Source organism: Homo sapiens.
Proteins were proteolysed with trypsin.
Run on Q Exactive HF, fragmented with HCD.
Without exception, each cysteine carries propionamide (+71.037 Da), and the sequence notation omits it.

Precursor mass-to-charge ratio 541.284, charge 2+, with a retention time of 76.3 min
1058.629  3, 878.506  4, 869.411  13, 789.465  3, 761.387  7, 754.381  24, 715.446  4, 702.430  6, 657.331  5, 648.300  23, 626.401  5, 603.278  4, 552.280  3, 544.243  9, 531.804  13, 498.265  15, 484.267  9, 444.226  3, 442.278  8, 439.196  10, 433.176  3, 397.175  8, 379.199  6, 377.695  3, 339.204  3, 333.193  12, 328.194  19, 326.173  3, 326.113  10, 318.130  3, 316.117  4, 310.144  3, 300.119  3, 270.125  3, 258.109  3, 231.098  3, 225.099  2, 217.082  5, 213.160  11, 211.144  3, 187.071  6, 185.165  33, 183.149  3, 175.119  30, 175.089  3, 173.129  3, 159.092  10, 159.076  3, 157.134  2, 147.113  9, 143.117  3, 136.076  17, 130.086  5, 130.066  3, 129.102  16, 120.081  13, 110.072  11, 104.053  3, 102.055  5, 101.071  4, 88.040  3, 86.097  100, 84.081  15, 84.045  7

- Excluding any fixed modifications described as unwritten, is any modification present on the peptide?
  Yes. Modification(s): dioxidation on M8.

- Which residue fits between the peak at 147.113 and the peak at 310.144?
  Gap: 163.031 | Match: methionine (M) with dioxidation | Residue mass: 163.030

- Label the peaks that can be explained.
  147.11,y1
310.14,y2
397.18,y3
544.24,y4
657.33,y5
754.38,y6
377.70,y6(2+)
869.41,y7
213.16,b2
129.10,y1-18
130.09,y1-17
185.17,a2
183.15,int(PL-28)
211.14,int(PL)
326.17,int(DPL)
84.08,imm K-17
86.10,imm L/I
88.04,imm D
104.05,imm M
120.08,imm F

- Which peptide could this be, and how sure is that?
  1) LVDPLFSM(+31.99)K, 90%

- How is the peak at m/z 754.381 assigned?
  m/z 754.381 = y6; the last 6 residues (PLFSMK), charge 1+.

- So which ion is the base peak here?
  The peak at m/z 86.097 is the ion imm L/I, which here means the immonium ion of leucine or isoleucine.

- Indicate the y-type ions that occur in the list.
  y1, y2, y3, y4, y5, y6 and y7.